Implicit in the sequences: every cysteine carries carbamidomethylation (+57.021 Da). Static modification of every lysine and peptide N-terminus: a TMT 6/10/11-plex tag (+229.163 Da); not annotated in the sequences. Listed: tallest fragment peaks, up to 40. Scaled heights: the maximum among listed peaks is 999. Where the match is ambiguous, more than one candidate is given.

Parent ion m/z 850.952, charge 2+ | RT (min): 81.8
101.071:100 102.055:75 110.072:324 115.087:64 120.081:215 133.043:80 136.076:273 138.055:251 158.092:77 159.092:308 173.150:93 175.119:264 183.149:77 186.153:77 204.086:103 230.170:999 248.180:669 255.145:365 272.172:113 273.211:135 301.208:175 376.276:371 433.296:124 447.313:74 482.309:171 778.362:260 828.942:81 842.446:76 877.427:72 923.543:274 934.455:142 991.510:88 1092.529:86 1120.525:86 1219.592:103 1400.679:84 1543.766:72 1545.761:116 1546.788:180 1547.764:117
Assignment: ATCTDVGWVPLPR
Estimated probability: 0.99
Modifications: only the fixed ones
Calculated monoisotopic mass: 1699.8919 Da
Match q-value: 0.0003
Protein match: Complement factor H (CFH, A0A8C0S2A6)
Protein positions: 307-319
Taxon: Canis lupus
Order not fixed by the main ion series: T2-D5, P10-L11
Ions assigned: 230.170 cleaved tag | 255.145 y2-NH3 | 159.092 imm W | 923.543 y8 | 175.119 y1 | 778.362 b5 | 301.208 b1 | 482.309 y4 | 934.455 b7 | 273.211 a1 | 272.172 y2 | 1219.592 b9 | 1120.525 b8 | 1092.529 a8 | 1400.679 y12 | 133.043 imm C(cam) | 158.092 y1-NH3 | 842.446 p-NH3^2+ | 877.427 b6

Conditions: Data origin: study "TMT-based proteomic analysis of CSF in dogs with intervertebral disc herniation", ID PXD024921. The material is from Canis lupus familiaris. Sample details: material: cerebrospinal fluid; multiplexed groups: intervertebral disc herniation and healthy control, with pooled internal standard. Digest: trypsin. For these measurements the instrument was Q Exactive Plus.